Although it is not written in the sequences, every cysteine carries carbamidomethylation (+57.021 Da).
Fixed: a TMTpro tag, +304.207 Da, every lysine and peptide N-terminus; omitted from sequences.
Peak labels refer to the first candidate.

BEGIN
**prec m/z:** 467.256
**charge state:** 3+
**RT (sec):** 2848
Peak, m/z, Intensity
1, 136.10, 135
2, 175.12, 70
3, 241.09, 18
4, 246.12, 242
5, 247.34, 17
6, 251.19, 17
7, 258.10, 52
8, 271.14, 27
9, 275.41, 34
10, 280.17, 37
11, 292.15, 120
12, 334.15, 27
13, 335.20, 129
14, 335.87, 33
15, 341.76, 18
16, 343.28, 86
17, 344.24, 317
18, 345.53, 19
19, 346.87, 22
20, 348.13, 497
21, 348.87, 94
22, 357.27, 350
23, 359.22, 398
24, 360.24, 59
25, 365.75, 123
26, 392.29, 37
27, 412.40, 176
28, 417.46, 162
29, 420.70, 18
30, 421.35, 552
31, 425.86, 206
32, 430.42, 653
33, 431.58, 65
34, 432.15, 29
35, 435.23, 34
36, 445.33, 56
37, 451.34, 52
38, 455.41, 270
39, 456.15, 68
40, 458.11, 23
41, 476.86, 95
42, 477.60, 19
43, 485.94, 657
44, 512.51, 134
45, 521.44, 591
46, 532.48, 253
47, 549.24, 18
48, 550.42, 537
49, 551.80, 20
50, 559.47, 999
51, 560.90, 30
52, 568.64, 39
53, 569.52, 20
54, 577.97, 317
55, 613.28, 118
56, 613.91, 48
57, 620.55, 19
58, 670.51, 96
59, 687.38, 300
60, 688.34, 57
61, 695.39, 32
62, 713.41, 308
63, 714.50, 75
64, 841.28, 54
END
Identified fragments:
- 175.12: y1
- 246.12: y2
- 359.22: y3
- 430.42: y4
- 559.47: y5
- 280.17: y5^2+
- 687.38: y6
- 344.24: y6^2+
- 425.86: y7^2+
- 392.29: b1
- 550.42: b3
- 713.41: b4
- 841.28: b5
- 421.35: b5^2+
- 485.94: b6^2+
- 521.44: b7^2+
- 577.97: b8^2+
- 613.28: b9^2+
- 335.20: y6-18^2+
- 445.33: b2-18
- 532.48: b3-18
- 695.39: b4-18
- 476.86: b6-18^2+
- 512.51: b7-18^2+
- 435.23: a2
- 412.40: b5-18^2+ or y4-18
- 136.10: Imm-Y
- 360.24: y3 13C
- 431.58: y4 13C
- 688.34: y6 13C
- 714.50: b4 13C
Leading candidate: SASYQEALAR
Chance of being right: 99%
Mods: only the fixed ones | Formula: C54[13C]7H99N15[15N]2O20 | Share of listed intensity explained: 76% | Source protein: Glial fibrillary acidic protein (Gfap, P03995) | Protein's organism: Mus musculus | Precursor neutral mass: 1398.746 Da | Specificity: one end was not made by the enzyme | Residues whose order the peaks leave open: A2-S3

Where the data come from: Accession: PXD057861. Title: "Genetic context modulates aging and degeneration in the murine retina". Sample: Mus musculus. Conditions of this sample: material: retina; mixed conditions: nine mouse strains at 4, 12 and 18 months, both sexes, plus pooled carrier channel. Peptides were generated by digestion with trypsin. Instrument = Orbitrap Eclipse; fragmentation = CID. The fragment scans are low resolution (about ±0.5 m/z).